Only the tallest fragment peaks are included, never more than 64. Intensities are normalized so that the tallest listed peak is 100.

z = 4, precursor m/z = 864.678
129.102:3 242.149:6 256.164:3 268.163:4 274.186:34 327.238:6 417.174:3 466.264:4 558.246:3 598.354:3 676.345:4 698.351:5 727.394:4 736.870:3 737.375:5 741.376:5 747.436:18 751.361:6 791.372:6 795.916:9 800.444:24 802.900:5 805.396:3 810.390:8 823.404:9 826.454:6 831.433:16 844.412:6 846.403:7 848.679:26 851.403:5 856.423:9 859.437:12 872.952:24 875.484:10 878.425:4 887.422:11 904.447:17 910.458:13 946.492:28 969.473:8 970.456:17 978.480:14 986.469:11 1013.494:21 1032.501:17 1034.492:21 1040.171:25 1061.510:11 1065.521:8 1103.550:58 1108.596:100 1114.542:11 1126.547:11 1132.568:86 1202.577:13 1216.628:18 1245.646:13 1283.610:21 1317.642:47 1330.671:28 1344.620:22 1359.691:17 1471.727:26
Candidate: LAGIKDEVYSEGTHFM(ox)APWFERPIIYDVR
P(correct): 0.90
PTMs: oxidation on M16 | Matched intensity: 21% | Bond coverage: 11 of 28 | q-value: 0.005 | Measured neutral mass: 3454.683 Da
Ion assignments: y2 at 274.186, y7 at 875.484, y12++ at 795.916, y13++ at 831.433, y15++ at 978.480, y16+++ at 698.351, y22+++ at 910.458, y25+++ at 1034.492, b3 at 242.149, b6 at 598.354, b7 at 727.394, b8 at 826.454, b27+++ at 1061.510, y15-CH4SO++ at 946.492, y15-H2O++ at 969.473, p-CH4SO++++ at 848.679

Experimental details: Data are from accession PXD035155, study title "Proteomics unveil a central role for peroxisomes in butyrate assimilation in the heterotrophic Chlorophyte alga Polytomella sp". The sample under study is from Polytomella sp. SAG 198.80. Conditions of this sample: strain: SAG 198.80; material: cells; medium: HAP medium with acetate (1 gC/L); time: exponential growth phase. The peptides come from proteins digested with trypsin. Instrument for these spectra: Q Exactive HF.